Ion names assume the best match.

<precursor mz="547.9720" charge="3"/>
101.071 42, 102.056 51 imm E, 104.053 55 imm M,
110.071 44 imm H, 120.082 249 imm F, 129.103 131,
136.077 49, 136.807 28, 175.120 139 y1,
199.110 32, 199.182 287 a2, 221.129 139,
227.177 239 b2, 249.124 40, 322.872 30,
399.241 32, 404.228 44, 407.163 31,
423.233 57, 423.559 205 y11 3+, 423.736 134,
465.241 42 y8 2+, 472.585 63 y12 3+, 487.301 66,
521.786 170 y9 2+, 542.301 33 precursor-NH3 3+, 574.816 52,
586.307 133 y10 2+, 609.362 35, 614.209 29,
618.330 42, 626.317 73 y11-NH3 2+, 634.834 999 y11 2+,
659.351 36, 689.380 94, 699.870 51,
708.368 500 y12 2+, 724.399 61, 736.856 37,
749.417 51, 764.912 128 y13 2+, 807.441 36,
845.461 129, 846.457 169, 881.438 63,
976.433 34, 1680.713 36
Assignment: LLFPELSHVMGSRR (confident)
PTMs: none | Calculated mass: 1640.8821 Da | Mass error: +7.4 ppm | Intensity explained: 65% | Cleavages seen: 7 of 13 | Order taken from the database: S7-R13

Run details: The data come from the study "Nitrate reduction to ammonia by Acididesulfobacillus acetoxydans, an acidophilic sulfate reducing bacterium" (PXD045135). Species: Acididesulfobacillus acetoxydans. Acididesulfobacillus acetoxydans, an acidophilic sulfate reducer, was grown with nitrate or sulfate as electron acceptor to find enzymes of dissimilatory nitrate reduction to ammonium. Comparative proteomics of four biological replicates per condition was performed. Proteolysis was carried out with trypsin. The instrument in this experiment was Orbitrap Exploris 480; ions were fragmented by HCD.